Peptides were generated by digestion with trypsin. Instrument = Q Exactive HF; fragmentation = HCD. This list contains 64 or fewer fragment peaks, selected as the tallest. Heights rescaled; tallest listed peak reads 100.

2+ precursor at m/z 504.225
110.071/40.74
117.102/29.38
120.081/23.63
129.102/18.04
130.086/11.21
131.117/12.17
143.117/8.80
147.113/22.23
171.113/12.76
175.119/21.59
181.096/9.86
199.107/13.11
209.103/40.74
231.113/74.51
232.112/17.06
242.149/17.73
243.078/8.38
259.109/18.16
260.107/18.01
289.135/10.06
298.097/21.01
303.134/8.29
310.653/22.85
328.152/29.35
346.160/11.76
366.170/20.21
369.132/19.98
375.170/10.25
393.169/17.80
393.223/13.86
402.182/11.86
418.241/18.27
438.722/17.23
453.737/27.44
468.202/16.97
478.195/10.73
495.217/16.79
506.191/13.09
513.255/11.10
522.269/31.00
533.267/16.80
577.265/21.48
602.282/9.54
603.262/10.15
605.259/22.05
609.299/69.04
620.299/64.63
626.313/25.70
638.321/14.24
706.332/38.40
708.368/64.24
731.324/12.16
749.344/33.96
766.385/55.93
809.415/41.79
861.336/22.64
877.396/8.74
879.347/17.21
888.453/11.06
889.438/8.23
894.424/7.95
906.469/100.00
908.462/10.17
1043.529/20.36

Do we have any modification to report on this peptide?
Yes. To be listed: cyclisation to pyroglutamate on the N-terminus.

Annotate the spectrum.
y1 147.113, y3 418.241, y4 533.267, y5 620.299, y5^2 310.653, y6 749.344, b2 259.109, b7 861.336, y1-H2O 129.102, y1-NH3 130.086, y6-H2O 731.324, y6-H2O^2 366.170, a2 231.113, prec-H2O^2 495.217, immonium F 120.081

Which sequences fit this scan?
1. [-17.0265]-QFESDRDK | 0.99
Apparently also in the isolation window: VC[+57.0215]HAHPTVSEAFR, charge 3, m/z 504.25; its peaks: y1 175.119, b2 260.107, y3 393.223, b4 468.202, y4 522.269, b5 605.259, y5 609.299, y6 708.368, y7 809.415, y8 906.469, y9 1043.529